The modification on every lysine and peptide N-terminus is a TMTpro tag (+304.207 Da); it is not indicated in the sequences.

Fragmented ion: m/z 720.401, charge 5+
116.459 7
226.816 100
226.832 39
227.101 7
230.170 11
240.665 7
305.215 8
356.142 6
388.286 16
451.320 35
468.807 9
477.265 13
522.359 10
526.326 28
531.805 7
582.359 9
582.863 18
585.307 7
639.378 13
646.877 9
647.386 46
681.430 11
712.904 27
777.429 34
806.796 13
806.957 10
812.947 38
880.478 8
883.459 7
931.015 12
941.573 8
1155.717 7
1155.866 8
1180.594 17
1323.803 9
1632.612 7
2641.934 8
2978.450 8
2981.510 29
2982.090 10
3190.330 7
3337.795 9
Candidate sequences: {"AKQDLEMEALTFKPEEWGMK": "99%"}
Backbone bonds with an ion: 14 of 19
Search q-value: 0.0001
Interpreted peaks:
- y1+, 451.32
- y2+, 582.36
- y3+, 639.38
- y7+, 1180.59
- y8++, 806.96
- y9++, 880.48
- y10++, 931.02
- b3++, 468.81
- b4++, 526.33
- b5++, 582.86
- b6++, 647.39
- b7++, 712.90
- b8++, 777.43
- b9++, 812.95
- b13+++, 806.80
- internal PE, 227.10
- internal PEE, 356.14
- whole tag, 305.22

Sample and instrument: Proteolysis: trypsin. Mass spectrometer used: Orbitrap Fusion Lumos.